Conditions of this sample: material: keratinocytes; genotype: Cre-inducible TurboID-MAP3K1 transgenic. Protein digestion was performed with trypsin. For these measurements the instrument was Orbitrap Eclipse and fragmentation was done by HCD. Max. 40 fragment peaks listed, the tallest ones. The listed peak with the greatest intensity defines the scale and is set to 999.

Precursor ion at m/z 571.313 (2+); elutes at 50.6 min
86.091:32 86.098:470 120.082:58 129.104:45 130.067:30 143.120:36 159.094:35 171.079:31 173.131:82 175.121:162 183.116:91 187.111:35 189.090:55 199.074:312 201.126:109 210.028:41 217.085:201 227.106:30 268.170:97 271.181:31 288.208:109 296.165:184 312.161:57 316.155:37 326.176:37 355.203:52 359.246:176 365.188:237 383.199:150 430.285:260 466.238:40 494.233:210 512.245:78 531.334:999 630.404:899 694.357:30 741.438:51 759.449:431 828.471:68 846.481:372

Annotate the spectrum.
{"y1 +R": 175.121, "y2 +L": 288.208, "y3 +A": 359.246, "y4 +A": 430.285, "y5 +T": 531.334, "y6 +V": 630.404, "y7 +E": 759.449, "y8 +S": 846.481, "b3 +[-17.0265]-QAL": 296.165, "b4 +S": 383.199, "b5 +E": 512.245, "y2-NH3": 271.181, "y7-H2O": 741.438, "y8-H2O": 828.471, "b4-H2O": 365.188, "b5-H2O": 494.233, "b7-H2O": 694.357, "a3": 268.170, "a4": 355.203, "internal-LS-CO": 173.131, "internal-LS-H2O": 183.116, "internal-SE-CO": 189.090, "internal-SE-H2O": 199.074, "internal-LS": 201.126, "internal-SE": 217.085, "internal-SEV": 316.155, "Imm-L/I": 86.098}

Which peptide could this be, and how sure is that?
[-17.0265]-QALSEVTAALR [0.99]

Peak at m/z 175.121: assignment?
Ion y1 is the peak at m/z 175.121: the last residue (R), charge 1+.

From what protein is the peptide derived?
Stromal interaction molecule 1 (Stim1, P70302), residues 414 to 424.

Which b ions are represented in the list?
b3, b4 and b5.